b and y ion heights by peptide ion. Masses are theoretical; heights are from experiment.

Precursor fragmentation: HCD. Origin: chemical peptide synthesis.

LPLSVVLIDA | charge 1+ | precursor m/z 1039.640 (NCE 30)
211.144 22 b2
324.228 10 b3
411.260 21 b4
510.329 41 b5
609.397 100 b6
722.481 37 b7
835.565 4 b8
950.592 4 b9

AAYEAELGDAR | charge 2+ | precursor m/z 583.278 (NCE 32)
143.081 8 b2
175.119 10 y1
246.156 30 y2
306.145 14 b3
361.183 4 y3
418.204 42 y4
435.187 7 b4
506.225 3 b5
512.241 2 y9^2+
531.289 40 y5
635.267 3 b6
660.331 43 y6
731.368 100 y7
860.411 52 y8
1023.474 20 y9
1094.511 2 y10

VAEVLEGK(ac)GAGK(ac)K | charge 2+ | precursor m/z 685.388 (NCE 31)
147.113 8 y1
171.113 52 b2
300.155 100 b3
317.218 8 y2
374.240 23 y3
399.224 24 b4
429.738 1 y8^2+
445.277 11 y4
486.280 7 y9^2+
502.298 47 y5
512.308 7 b5
527.282 2 b11^2+
535.814 3 y10^2+
600.335 1 y11^2+
641.350 4 b6
672.404 15 y6
698.372 2 b7
729.425 87 y7
858.468 82 y8
868.477 2 b8
925.499 1 b9
971.552 89 y9
1070.620 28 y10
1199.663 15 y11
1270.700 6 y12

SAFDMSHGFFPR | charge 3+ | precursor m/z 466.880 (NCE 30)
159.076 44 b2
175.119 9 y1
272.172 16 y2
380.698 56 y6^2+
419.240 13 y3
424.214 33 y7^2+
489.734 40 y8^2+
547.248 76 y9^2+
566.309 17 y4
620.782 100 y10^2+
623.330 89 y5
656.301 10 y11^2+
760.389 36 y6
847.421 36 y7
978.461 12 y8
1093.488 11 y9

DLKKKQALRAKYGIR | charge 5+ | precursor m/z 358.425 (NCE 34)
144.605 2 y2^2+
173.116 1 y3^2+
175.119 79 y1
229.118 4 b2
254.648 9 y4^2+
288.203 26 y2
307.205 1 b5^2+
345.224 100 y3
349.886 9 y9^3+
354.214 4 y6^2+
371.235 1 b6^2+
384.912 3 b10^3+
392.572 3 y10^3+
406.753 1 b7^2+
427.610 3 b11^3+
432.264 7 y7^2+
435.270 16 y11^3+
477.968 32 y12^3+
481.965 2 b12^3+
488.806 16 y8^2+
508.288 26 y4
520.667 16 y13^3+
524.325 43 y9^2+
588.354 44 y10^2+
636.383 3 y5
652.401 30 y11^2+
707.420 4 y6
716.449 7 y12^2+

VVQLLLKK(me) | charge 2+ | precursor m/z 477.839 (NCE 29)
199.144 38 b2
289.223 11 y2
327.203 26 b3
378.771 38 y6^2+
402.307 15 y3
428.305 38 y7^2+
440.287 7 b4
515.392 27 y4
553.371 5 b5
628.476 50 y5
666.455 3 b6
756.534 100 y6
855.603 13 y7

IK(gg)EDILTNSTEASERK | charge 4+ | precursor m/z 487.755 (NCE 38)
147.113 14 y1
243.140 10 b3^2+
295.666 6 y5^2+
303.214 23 y2
356.229 26 b2
360.188 7 y6^2+
410.712 9 y7^2+
432.257 11 y3
454.228 22 y8^2+
485.272 16 b3
511.249 27 y9^2+
519.289 72 y4
561.773 43 y10^2+
590.326 100 y5
600.299 92 b4
601.302 24 b15^3+
618.315 5 y11^2+
713.383 76 b5
719.368 97 y6
820.416 68 y7
826.467 6 b6
907.448 74 y8
1021.491 21 y9
1122.539 7 y10

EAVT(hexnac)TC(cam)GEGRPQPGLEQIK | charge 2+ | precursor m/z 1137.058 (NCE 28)
147.113 9 y1
201.087 14 b2
260.197 16 y2
300.155 14 b3
388.255 39 y3
517.298 35 y4
784.456 100 y7
835.420 38 y15^2+
987.483 16 y16^2+
1009.568 73 y9
1222.690 45 y11
1568.785 13 y14